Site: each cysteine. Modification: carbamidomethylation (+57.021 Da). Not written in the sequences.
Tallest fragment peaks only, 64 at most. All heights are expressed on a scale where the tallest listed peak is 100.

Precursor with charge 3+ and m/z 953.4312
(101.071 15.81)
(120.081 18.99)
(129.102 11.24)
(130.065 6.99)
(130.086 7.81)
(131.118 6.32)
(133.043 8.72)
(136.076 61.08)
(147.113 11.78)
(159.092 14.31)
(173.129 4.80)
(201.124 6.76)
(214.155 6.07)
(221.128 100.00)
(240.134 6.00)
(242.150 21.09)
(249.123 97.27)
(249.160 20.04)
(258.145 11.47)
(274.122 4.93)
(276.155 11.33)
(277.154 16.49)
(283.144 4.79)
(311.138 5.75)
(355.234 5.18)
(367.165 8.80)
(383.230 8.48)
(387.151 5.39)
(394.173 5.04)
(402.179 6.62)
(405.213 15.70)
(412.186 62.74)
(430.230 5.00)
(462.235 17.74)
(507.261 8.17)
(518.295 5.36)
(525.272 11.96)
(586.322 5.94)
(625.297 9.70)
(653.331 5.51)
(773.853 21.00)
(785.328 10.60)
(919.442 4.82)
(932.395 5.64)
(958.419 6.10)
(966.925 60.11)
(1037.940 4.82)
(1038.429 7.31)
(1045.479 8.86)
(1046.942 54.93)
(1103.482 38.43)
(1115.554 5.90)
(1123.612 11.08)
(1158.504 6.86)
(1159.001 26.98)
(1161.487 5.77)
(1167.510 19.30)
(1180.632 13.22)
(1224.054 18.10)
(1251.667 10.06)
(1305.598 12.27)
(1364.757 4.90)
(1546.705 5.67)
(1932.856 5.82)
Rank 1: TFYLQLCPSSDTREDLFCYWEK, 99%
Mods: only the fixed ones | Chemical formula: C129H184N30O40S2 | Source protein: Golgi-associated RAB2 interactor protein 3 (GARIN3, Q8TC56) | Species: Homo sapiens | Order not shown by the fragments: T1-F2, P8-D11, T12-D15
What each peak is:
(101.071 15.81) immonium Q
(120.081 18.99) immonium F
(129.102 11.24) y1-H2O
(130.065 6.99) unassigned
(130.086 7.81) y1-NH3
(131.118 6.32) unassigned
(133.043 8.72) immonium C(cam)
(136.076 61.08) immonium Y
(147.113 11.78) y1
(159.092 14.31) immonium W
(173.129 4.80) unassigned
(201.124 6.76) unassigned
(214.155 6.07) internal LQ-CO
(221.128 100.00) a2
(240.134 6.00) unassigned
(242.150 21.09) internal LQ
(249.123 97.27) b2
(249.160 20.04) internal YL-CO
(258.145 11.47) y2-H2O
(274.122 4.93) internal LC
(276.155 11.33) y2
(277.154 16.49) internal YL
(283.144 4.79) internal FY-CO
(311.138 5.75) internal FY
(355.234 5.18) internal LQL
(367.165 8.80) unassigned
(383.230 8.48) unassigned
(387.151 5.39) internal PSSD
(394.173 5.04) b3-H2O
(402.179 6.62) internal QLC
(405.213 15.70) internal YLQ
(412.186 62.74) b3
(430.230 5.00) unassigned
(462.235 17.74) y3
(507.261 8.17) b4-H2O
(518.295 5.36) internal YLQL
(525.272 11.96) b4
(586.322 5.94) unassigned
(625.297 9.70) y4
(653.331 5.51) b5
(773.853 21.00) y11++
(785.328 10.60) y5
(919.442 4.82) unassigned
(932.395 5.64) y6
(958.419 6.10) y15-NH3++
(966.925 60.11) y15++
(1037.940 4.82) y16-H2O++
(1038.429 7.31) y16-NH3++
(1045.479 8.86) y7
(1046.942 54.93) y16++
(1103.482 38.43) y17++
(1115.554 5.90) unassigned
(1123.612 11.08) unassigned
(1158.504 6.86) y18-H2O++
(1159.001 26.98) y18-NH3++
(1161.487 5.77) unassigned
(1167.510 19.30) y18++
(1180.632 13.22) unassigned
(1224.054 18.10) y19++
(1251.667 10.06) unassigned
(1305.598 12.27) unassigned
(1364.757 4.90) unassigned
(1546.705 5.67) y11
(1932.856 5.82) y15

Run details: The analysed material came from Homo sapiens. Proteolysis: trypsin. The spectra were recorded with HCD fragmentation.